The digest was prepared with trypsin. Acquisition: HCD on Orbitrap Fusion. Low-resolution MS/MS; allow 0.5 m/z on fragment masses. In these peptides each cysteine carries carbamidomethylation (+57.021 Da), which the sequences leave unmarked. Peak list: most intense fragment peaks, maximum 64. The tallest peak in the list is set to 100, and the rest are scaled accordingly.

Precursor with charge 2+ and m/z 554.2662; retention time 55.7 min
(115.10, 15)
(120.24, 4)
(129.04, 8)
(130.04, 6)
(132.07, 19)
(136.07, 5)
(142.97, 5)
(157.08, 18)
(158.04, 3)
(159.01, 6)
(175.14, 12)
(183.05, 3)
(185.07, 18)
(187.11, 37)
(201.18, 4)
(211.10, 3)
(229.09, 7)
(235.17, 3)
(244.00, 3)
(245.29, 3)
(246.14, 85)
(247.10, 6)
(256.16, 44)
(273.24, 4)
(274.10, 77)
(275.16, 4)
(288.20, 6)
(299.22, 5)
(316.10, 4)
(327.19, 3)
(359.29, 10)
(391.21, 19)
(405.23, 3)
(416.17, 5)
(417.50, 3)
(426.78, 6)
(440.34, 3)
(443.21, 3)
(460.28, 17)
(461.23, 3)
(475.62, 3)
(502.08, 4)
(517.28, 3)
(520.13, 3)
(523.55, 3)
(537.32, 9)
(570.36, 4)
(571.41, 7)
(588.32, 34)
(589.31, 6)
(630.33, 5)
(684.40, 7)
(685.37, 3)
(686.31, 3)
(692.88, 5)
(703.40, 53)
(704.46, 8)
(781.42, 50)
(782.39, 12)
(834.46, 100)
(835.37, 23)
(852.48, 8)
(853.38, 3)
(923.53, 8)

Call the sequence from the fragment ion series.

The 2+ precursor ion, m/z 554.2662, has neutral mass 1106.518 Da.

From a start of water plus a proton (19.018), the y ions read from the C-terminal end:
y1 175.14: +156.12 = R
y2 288.20: +113.06 = L/I
y3 359.29: +71.09 = A
y4 460.28: +100.99 = T
y5 588.32: +128.04 = K/Q
y6 703.40: +115.08 = D
y7 834.46: +131.06 = M
Last y ion to whole peptide (MH+): 273.07 = a gap consistent with C(+57.02) + L/I, or S + W

b ladder (N-terminus first), start = proton (1.007):
b2 274.10: +273.09 = a gap consistent with C(+57.02) + L/I, or S + W
b3 405.23: +131.13 = M
b4 520.13: +114.90 = D

From these steps alone: <273.09>MD(K/Q)TALR. I and L are not distinguished.

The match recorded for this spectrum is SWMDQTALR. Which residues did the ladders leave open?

- SW: calculated 273.111, observed 273.09
The whole peptide comes to 1106.518 Da, against 1106.518 measured.

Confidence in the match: 99%
Annotated peaks: 157.08 is y1-H2O, 175.14 is y1, 246.14 is a2, 256.16 is b2-H2O, 274.10 is b2, 288.20 is y2, 359.29 is y3, 405.23 is b3, 460.28 is y4, 461.23 is y4 isotope, 520.13 is b4, 570.36 is y5-H2O, 571.41 is y5-NH3, 588.32 is y5, 589.31 is y5 isotope, 630.33 is b5-H2O, 703.40 is y6, 704.46 is y6 isotope, 834.46 is y7, 835.37 is y7 isotope